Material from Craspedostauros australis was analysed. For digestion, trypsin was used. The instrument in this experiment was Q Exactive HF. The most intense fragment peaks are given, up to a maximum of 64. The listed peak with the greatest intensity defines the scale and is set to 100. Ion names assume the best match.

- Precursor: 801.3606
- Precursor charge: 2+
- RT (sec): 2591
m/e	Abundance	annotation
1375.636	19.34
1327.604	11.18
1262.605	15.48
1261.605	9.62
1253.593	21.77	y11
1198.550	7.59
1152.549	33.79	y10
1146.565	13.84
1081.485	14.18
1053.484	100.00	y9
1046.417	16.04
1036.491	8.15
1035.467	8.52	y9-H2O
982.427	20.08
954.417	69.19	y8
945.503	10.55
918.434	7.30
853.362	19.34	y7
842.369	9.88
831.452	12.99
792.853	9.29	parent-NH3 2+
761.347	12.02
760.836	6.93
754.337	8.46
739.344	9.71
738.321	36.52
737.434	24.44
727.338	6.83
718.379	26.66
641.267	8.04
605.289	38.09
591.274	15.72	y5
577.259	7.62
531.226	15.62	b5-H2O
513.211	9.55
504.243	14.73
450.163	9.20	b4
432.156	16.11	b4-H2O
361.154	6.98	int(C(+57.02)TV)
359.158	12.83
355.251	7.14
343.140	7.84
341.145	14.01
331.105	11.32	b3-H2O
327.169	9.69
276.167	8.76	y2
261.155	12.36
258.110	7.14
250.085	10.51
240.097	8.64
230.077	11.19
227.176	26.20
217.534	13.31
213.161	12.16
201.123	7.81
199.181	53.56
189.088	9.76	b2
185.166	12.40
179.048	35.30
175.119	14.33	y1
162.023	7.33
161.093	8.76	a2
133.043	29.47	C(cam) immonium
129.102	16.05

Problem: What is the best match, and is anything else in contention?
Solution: TSC(+57.02)TVVTDFGEETR
ID confidence: 0.99

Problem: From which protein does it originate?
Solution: 40S ribosomal protein S12 (CAUS1442_LOCUS7327, A0A7R9WVE9), residues 160 to 173 (other genes whose proteins hold it: 1).

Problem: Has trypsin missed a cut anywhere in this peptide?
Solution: No, none.

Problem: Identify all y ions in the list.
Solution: y1, y2, y5, y7, y8, y9, y10 and y11.